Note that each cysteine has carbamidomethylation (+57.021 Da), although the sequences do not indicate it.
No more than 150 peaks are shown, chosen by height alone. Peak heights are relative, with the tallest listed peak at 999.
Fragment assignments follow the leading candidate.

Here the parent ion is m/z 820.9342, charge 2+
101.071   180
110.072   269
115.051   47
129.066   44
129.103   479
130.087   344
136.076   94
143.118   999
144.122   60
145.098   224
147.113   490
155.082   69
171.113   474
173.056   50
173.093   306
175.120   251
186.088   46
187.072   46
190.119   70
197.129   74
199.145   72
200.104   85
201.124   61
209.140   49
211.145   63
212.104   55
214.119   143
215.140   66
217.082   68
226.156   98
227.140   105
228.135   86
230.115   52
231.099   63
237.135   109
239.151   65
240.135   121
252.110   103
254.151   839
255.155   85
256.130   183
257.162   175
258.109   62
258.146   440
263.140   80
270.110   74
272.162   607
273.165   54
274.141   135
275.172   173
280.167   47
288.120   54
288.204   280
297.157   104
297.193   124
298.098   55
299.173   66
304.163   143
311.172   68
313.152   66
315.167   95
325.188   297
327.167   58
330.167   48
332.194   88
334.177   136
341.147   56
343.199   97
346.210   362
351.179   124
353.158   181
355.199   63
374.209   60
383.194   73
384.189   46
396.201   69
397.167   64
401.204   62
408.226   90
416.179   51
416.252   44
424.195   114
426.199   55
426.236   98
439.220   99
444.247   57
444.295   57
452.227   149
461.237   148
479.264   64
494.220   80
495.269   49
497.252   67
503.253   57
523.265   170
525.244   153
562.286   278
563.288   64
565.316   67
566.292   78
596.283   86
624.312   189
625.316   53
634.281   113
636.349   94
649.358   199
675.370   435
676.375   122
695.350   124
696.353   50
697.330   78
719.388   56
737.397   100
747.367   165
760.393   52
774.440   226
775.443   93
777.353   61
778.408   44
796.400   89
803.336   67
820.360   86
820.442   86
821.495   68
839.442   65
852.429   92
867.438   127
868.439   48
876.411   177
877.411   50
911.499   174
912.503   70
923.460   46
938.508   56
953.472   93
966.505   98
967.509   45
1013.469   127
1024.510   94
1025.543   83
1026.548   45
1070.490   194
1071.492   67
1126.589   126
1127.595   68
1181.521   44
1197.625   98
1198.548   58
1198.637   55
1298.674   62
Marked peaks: 147.113 -> y1 +K, 275.172 -> y2 +Q, 346.210 -> y3 +A, 461.237 -> y4 +D, 562.286 -> y5 +T, 675.370 -> y6 +L, 774.440 -> y7 +V, 911.499 -> y8 +H, 1025.543 -> y9 +N, 1126.589 -> y10 +T, 1197.625 -> y11 +A, 1298.674 -> y12 +T, 171.113 -> b2 +GL, 272.162 -> b3 +T, 343.199 -> b4 +A, 444.247 -> b5 +T, 867.438 -> b9, 966.505 -> b10 +V, 129.103 -> y1-18, 130.087 -> y1-17, 257.162 -> y2-18, 258.146 -> y2-17, 254.151 -> b3-18, 325.188 -> b4-18, 426.236 -> b5-18, 143.118 -> a2, 416.252 -> a5, 839.442 -> a9, 938.508 -> a10, 145.098 -> internal-TA-28, 155.082 -> internal-TA-18, 173.093 -> internal-TA, 187.072 -> internal-DA, 197.129 -> internal-LT-18, 200.104 -> internal-AQ, 209.140 -> internal-HV-28, 215.140 -> internal-LT, 217.082 -> internal-TD, 237.135 -> internal-HV, 252.110 -> internal-NH, 256.130 -> internal-TAT-18, 270.110 -> internal-TDA-18, 274.141 -> internal-TAT, 288.120 -> internal-TDA, 330.167 -> internal-LTD, 351.179 -> internal-NHV, 353.158 -> internal-TNH, 401.204 -> internal-LTDA, 416.179 -> internal-TDAQ, 424.195 -> internal-ATNH, 452.227 -> internal-TNHV, 101.071 -> Imm-Q, 110.072 -> Imm-H, 144.122 -> a2 M+1, 255.155 -> b3-18 M+1, 273.165 -> b3 M+1, 563.288 -> y5 M+1, 676.375 -> y6 M+1, 775.443 -> y7 M+1, 868.439 -> b9 M+1, 912.503 -> y8 M+1, 967.509 -> b10 M+1, 1026.548 -> y9 M+1, 1127.595 -> y10 M+1, 1198.637 -> y11 M+1
Top hit: GLTATATNHVLTDAQK
P(correct): 0.99
PTMs: none | Formula: C69H117N21O25 | Monoisotopic mass: 1639.8529 Da | Mass error: +0.5 ppm | Matched intensity: 61% | From protein: ATP-dependent DNA helicase Q1 (RECQL, P46063) | Protein positions: 252-267 | Taxon: Homo sapiens | Observed mass: 1639.854 Da

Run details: Sample species: Homo sapiens. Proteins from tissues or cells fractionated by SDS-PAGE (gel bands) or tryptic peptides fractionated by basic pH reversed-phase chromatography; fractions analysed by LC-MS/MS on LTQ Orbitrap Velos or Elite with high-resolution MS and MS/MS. The sample: clinical group: histologically normal; time: adult; material: monocytes; extract: basic reversed-phase peptide fractionation; method: basic reversed-phase fractionation, LTQ Orbitrap Velos; fraction: 03. Method used for fragmentation: HCD.